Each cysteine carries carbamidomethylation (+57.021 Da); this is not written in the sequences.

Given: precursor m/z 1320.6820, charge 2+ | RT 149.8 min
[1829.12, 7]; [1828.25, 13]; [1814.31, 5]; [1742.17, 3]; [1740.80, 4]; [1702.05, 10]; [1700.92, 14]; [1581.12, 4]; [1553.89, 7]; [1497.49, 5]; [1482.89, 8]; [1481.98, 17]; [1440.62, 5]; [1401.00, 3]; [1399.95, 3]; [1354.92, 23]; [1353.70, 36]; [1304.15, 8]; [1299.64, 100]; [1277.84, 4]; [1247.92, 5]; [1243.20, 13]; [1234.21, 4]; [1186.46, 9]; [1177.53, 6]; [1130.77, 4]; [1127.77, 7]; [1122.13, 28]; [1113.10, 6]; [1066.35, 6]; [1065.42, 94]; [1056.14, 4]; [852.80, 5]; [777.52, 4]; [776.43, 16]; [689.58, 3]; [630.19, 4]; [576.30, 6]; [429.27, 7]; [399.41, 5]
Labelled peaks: 399.41 -> b3 | 429.27 -> y4 | 576.30 -> y5 | 689.58 -> y6 | 852.80 -> y7 | 1056.14 -> y19-H2O²⁺ | 1065.42 -> y19²⁺ | 1127.77 -> y10 | 1186.46 -> y21²⁺ | 1247.92 -> b22²⁺ | 1353.70 -> y12 | 1481.98 -> y13 | 1482.89 -> y13 iso1 | 1553.89 -> b14-NH3 | 1581.12 -> y14 | 1740.80 -> y15 | 1828.25 -> y16 | 1829.12 -> y16 iso1
Sequence: [+43.0058]-LIEIPGFSCVKPEGAFYLFPNAK
Est. probability: 80%
Also possible: something unlisted, 20%
Measured neutral mass: 2639.349 Da

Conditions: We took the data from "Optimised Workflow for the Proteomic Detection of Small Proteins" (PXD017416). Material from Bacillus subtilis subsp. subtilis str. 168 was analysed. The sample: strain: 168 trp+; material: cells; extract: Lys-C digest; method: LTQ Orbitrap Elite, CID. Note that fragmentation was by CID. Fragment tolerance: 0.5 m/z.